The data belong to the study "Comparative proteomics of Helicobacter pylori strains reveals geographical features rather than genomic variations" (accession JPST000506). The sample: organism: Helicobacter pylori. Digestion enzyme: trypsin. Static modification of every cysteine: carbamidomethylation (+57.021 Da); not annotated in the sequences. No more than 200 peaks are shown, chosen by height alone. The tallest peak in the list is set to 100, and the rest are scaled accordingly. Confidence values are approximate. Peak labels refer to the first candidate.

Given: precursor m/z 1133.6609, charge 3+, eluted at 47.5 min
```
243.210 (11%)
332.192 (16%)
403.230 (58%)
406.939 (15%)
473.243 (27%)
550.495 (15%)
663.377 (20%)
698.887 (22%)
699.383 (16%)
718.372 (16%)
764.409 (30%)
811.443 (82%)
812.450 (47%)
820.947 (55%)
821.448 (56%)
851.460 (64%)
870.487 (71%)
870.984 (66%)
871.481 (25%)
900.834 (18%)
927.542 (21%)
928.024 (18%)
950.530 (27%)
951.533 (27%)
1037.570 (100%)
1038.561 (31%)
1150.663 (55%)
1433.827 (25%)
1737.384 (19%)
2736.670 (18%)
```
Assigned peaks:
ion	m/z
y_3+	332.19
y_4+	403.23
int(PFID)	473.24
y_6+	663.38
b_13++	698.89
b_13++ iso1	699.38
b_14++	764.41
b_8+	811.44
b_8+ iso1	812.45
b_15++	820.95
b_15++ iso1	821.45
y_8+	851.46
b_16++	870.49
b_16++ iso1	870.98
b_16++ iso2	871.48
y_9+	950.53
y_9+ iso1	951.53
y_10+	1037.57
y_11+	1150.66
y_14+	1433.83
Best match: RGDGLNVVPFIDIMLVLLAIVLSVSTFIAQGK, probability 0.90
PTMs: none
Chemical formula: C158H264N38O42S
Theoretical neutral mass: 3397.9411 Da
Measured neutral mass: 3397.961 Da
Order taken from the database: R1-V8, P9-I13, A19-V21, S25-T26, F27-I28, Q30-K32